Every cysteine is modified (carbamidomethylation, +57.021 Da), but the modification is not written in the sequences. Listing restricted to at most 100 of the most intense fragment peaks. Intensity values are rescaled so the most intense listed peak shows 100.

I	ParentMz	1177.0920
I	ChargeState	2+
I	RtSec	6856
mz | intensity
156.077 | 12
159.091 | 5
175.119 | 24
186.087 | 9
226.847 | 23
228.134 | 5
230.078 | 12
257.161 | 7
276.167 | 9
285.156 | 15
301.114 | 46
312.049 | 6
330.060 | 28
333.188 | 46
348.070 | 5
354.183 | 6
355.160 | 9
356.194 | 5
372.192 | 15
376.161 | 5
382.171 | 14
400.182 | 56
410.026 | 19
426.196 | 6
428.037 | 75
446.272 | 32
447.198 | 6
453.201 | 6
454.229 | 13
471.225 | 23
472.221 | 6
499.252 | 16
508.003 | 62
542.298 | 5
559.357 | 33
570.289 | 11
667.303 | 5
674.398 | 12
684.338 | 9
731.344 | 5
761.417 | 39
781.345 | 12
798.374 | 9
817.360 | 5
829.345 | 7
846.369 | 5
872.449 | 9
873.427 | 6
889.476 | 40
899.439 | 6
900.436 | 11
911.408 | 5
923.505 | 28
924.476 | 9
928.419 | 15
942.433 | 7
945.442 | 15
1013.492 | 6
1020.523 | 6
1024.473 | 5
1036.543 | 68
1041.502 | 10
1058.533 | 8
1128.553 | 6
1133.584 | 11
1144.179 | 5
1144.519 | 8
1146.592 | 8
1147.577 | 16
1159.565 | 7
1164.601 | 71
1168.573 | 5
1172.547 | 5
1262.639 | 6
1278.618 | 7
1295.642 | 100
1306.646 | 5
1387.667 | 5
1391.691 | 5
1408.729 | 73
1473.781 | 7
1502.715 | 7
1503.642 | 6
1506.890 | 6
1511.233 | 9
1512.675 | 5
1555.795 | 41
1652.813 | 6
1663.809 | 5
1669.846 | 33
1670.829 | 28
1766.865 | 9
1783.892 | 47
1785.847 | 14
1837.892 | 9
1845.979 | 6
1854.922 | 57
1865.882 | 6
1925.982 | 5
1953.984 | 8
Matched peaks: 175.119 -> y1 | 276.167 -> y2 | 333.188 -> y3 | 446.272 -> y4 | 559.357 -> y5 | 761.417 -> y7 | 889.476 -> y8 | 1036.543 -> y9 | 1164.601 -> y10 | 1295.642 -> y11 | 1408.729 -> y12 | 1555.795 -> y13 | 1669.846 -> y14 | 1783.892 -> y15 | 1854.922 -> y16 | 1953.984 -> y17 | 400.182 -> b5 | 499.252 -> b6 | 570.289 -> b7 | 684.338 -> b8 | 798.374 -> b9 | 945.442 -> b10 | 1058.533 -> b11 | 872.449 -> y8-NH3 | 1146.592 -> y10-H2O | 1147.577 -> y10-NH3 | 1278.618 -> y11-NH3 | 1391.691 -> y12-NH3 | 1652.813 -> y14-NH3 | 1766.865 -> y15-NH3 | 1837.892 -> y16-NH3 | 382.171 -> b5-H2O | 667.303 -> b8-NH3 | 781.345 -> b9-NH3 | 928.419 -> b10-NH3 | 1041.502 -> b11-NH3 | 1172.547 -> b12-NH3 | 1168.573 -> precursor-NH3++ | 186.087 -> int AN | 228.134 -> int GAV | 230.078 -> int DGG | 285.156 -> int VAN | 301.114 -> int DGGA | 356.194 -> int AVAN | 376.161 -> int NNF | 447.198 -> int ANNF
First choice: VDGGAVANNFLMQFQSDILGTR
How sure: 0.99
PTMs: none; Chemical formula: C102H161N29O33S; Theoretical neutral mass: 2352.1532 Da; Precursor error: +6.9 ppm; Cleavages seen: 16 of 21; From protein: Glycerol kinase (glpK, P0A6F4); Organism: Escherichia coli; Observed mass: 2352.169 Da

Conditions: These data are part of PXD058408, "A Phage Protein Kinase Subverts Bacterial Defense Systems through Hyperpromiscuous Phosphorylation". Derived from Escherichia coli. The study asks how the T7 phage kinase (T7K, gene 0.7) counteracts bacterial defences, using phosphoproteomics of E. coli infected with wild-type T7 and kinase mutants, other phages, or carrying defence systems. The design includes uninfected controls, kinase knockout and catalytic-dead T7 mutants, time courses, and three biological replicates per infection state. Peptides were generated by digestion with trypsin. How were the ions fragmented? By HCD.